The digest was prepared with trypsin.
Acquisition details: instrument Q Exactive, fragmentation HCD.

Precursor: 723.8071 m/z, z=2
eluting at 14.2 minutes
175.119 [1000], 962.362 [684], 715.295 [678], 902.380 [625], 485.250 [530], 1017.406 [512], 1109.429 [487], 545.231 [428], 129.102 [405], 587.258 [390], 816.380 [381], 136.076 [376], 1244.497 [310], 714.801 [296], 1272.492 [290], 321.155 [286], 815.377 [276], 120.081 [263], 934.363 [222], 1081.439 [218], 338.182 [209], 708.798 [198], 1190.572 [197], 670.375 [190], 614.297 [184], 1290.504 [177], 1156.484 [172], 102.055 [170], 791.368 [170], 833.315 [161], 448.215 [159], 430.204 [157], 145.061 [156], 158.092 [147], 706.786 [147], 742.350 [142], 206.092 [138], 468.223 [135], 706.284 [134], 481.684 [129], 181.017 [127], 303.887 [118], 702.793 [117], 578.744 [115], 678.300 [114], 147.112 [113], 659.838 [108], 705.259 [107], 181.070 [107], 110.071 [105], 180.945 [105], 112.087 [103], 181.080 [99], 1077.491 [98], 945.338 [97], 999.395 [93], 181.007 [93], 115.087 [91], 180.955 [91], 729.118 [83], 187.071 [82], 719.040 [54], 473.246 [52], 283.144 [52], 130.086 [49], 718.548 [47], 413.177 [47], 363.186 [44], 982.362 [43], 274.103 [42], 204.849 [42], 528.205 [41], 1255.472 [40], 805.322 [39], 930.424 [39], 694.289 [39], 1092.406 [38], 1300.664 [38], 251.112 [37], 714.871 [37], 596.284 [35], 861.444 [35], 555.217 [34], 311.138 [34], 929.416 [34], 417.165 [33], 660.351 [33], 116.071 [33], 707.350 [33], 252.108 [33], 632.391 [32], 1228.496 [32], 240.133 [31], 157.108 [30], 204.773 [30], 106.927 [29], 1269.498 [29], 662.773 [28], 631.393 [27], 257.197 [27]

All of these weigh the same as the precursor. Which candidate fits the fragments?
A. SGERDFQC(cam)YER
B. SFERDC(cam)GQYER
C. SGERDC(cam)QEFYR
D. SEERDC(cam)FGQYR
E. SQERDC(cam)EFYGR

C, which is SGERDC(cam)QEFYR. b and y ions matched: 9 for A, 2 for B, 20 for C, 5 for D and 2 for E.

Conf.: 99%
Ions assigned: 102.055 immonium E | 112.087 immonium R-NH3 | 120.081 immonium F | 136.076 immonium Y | 145.061 b2 | 157.108 y1-H2O | 158.092 y1-NH3 | 175.119 y1 | 187.071 internal-GE | 274.103 b3 | 283.144 internal-FY-CO | 311.138 internal-FY | 321.155 y2-NH3 | 338.182 y2 | 413.177 b4-NH3 | 417.165 b7++ | 430.204 b4 | 468.223 y3-NH3 | 481.684 b8++ | 485.250 y3 | 528.205 b5-NH3 | 545.231 b5 | 555.217 b9++ | 578.744 y8-NH3++ | 587.258 y8++ | 596.284 y4-H2O | 614.297 y4 | 705.259 b6 | 714.801 precursor-H2O++ | 715.295 precursor-NH3++ | 742.350 y5 | 805.322 a7 | 833.315 b7 | 902.380 y6 | 934.363 a8 | 945.338 b8-NH3 | 962.362 b8 | 999.395 y7-H2O | 1017.406 y7 | 1081.439 a9 | 1092.406 b9-NH3 | 1109.429 b9 | 1156.484 y8-NH3 | 1244.497 a10 | 1255.472 b10-NH3 | 1272.492 b10